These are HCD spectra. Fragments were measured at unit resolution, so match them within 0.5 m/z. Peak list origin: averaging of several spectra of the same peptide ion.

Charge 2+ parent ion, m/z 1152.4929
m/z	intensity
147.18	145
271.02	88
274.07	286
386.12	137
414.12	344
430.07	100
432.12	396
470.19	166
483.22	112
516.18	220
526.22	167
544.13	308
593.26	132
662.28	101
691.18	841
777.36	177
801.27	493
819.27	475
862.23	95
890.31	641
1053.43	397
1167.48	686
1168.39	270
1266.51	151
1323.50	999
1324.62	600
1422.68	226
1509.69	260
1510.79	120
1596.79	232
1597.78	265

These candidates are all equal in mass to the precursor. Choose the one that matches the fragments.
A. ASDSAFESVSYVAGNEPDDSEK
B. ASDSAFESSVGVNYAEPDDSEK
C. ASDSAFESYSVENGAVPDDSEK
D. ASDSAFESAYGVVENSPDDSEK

Result: B, ASDSAFESSVGVNYAEPDDSEK.

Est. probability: 98%
Interpreted peaks:
y1+	147.18
b3+	274.07
b5-H2O+	414.12
b5+	432.12
y5+	593.26
y12++	662.28
b8-H2O+	777.36
y7+	819.27
y8+	890.31
y9+	1053.43
y10+	1167.48
y10+ M+1	1168.39
y11+	1266.51
y12+	1323.50
y12+ M+1	1324.62
y13+	1422.68
y14+	1509.69
y14+ M+1	1510.79
y15+	1596.79
b16-NH3+	1597.78